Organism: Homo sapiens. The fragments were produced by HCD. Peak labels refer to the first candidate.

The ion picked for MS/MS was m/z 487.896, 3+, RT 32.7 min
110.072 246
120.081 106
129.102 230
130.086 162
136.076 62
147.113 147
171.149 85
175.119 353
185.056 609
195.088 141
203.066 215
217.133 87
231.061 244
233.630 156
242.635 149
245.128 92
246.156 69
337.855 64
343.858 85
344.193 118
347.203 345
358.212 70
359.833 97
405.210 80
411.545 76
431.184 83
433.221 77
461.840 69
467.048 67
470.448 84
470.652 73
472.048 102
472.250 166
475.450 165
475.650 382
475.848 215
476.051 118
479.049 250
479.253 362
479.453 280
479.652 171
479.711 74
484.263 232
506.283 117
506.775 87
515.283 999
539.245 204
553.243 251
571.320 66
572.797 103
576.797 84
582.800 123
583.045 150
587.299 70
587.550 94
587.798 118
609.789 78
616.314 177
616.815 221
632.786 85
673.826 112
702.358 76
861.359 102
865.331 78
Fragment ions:
y1: 175.12
y2: 246.16
y3: 347.20
y4: 484.26
y4++: 242.64
y8++: 515.28
y9++: 572.80
y10++: 616.31
y11++: 673.83
b2: 231.06
b7: 865.33
y4-H2O++: 233.63
y8-H2O++: 506.28
y8-NH3++: 506.78
a2: 203.07
internal FRE: 433.22
Imm-H: 110.07
Imm-F: 120.08
y10++ isotope: 616.82
Match: DDSDFRELHTAR
Match probability: 0.99
Next best: none found
Mods: none; Molecular formula: C60H92N20O23; Intensity explained: 39%; Bond coverage: 9 of 11; Order not shown by the fragments: F5-E7